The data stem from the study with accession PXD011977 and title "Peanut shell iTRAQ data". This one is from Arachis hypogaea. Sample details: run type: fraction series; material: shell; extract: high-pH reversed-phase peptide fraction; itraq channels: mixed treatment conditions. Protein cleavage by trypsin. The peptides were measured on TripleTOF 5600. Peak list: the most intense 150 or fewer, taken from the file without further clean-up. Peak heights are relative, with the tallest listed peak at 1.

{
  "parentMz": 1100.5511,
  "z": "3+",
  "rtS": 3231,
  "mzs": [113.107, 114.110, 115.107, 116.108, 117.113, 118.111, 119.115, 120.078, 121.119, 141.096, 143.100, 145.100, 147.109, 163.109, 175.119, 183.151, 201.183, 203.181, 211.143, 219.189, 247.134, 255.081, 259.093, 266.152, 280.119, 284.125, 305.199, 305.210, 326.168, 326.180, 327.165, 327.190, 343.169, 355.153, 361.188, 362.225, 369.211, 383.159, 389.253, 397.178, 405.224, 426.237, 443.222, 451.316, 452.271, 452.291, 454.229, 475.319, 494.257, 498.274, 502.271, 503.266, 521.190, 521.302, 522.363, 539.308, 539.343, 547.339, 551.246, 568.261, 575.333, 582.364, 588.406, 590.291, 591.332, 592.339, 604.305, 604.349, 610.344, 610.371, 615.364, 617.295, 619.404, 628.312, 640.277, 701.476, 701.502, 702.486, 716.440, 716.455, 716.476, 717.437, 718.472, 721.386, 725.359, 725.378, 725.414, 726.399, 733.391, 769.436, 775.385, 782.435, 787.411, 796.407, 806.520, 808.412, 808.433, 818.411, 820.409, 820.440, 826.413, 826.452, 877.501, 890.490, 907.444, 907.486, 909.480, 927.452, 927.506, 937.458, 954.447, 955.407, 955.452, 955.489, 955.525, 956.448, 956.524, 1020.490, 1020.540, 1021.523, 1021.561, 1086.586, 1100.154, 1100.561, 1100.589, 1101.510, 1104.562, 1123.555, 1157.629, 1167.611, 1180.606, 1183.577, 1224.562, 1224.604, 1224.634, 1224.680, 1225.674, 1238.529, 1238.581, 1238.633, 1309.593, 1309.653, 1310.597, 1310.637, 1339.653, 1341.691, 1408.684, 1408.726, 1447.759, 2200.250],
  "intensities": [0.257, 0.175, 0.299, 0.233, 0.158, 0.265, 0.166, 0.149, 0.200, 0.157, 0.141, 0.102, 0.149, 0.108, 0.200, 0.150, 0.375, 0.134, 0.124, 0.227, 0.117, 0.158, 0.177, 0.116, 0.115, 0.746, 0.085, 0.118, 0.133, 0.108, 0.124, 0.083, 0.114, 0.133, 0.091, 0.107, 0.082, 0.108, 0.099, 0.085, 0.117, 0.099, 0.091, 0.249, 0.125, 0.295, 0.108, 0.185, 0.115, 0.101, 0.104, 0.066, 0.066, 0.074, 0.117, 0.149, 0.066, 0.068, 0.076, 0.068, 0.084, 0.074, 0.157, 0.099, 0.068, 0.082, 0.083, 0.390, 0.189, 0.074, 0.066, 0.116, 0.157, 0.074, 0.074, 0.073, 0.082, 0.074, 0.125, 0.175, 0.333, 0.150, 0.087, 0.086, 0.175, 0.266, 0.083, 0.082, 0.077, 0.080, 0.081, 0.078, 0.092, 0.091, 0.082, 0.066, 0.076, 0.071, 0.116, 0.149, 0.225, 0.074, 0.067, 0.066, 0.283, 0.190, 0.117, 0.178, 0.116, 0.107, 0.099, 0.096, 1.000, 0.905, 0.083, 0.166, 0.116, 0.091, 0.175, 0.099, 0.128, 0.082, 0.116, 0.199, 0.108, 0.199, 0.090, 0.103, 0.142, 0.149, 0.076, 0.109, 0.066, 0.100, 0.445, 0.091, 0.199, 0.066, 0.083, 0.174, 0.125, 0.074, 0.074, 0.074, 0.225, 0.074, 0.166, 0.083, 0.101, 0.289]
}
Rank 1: [iTRAQ8plex]-FSADTEPADAVNIDPLDGFLSSEGSATLR
Confidence in the match: 90%
Mods: an iTRAQ 8-plex tag on the N-terminus
Elemental formula: C136[13C]7H223N36[15N]O52
Mass error: +5.0 ppm
Bonds covered: 20 of 28
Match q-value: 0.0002
Neutral mass: 3298.631 Da
Stretches of unproven order: F1-S2, P7-A8, N12-D14, P15-L16, G24-A26, T27-L28
Ions assigned: 175.12 y1+ | 389.25 y3+ | 604.35 y6+ | 733.39 y7+ | 820.41 y8+ | 907.44 y9+ | 454.23 y9++ | 1020.54 y10+ | 1167.61 y11+ | 1224.63 y12+ | 1339.65 y13+ | 775.39 y15++ | 539.31 b2+ | 610.34 b3+ | 725.38 b4+ | 826.41 b5+ | 955.45 b6+ | 1123.56 b8+ | 1238.58 b9+ | 1309.59 b10+ | 1408.68 b11+ | 604.31 y12-NH3++ | 521.30 b2-H2O+ | 592.34 b3-H2O+ | 808.41 b5-H2O+ | 937.46 b6-H2O+ | 582.36 a3+ | 284.13 internal PAD | 326.17 internal IDP | 305.21 cleaved tag | 113.11 reporter ion | 114.11 reporter ion | 115.11 reporter ion | 116.11 reporter ion | 117.11 reporter ion | 118.11 reporter ion | 119.12 reporter ion | 121.12 reporter ion | 956.45 b6+ iso1 | 1310.60 b10+ iso1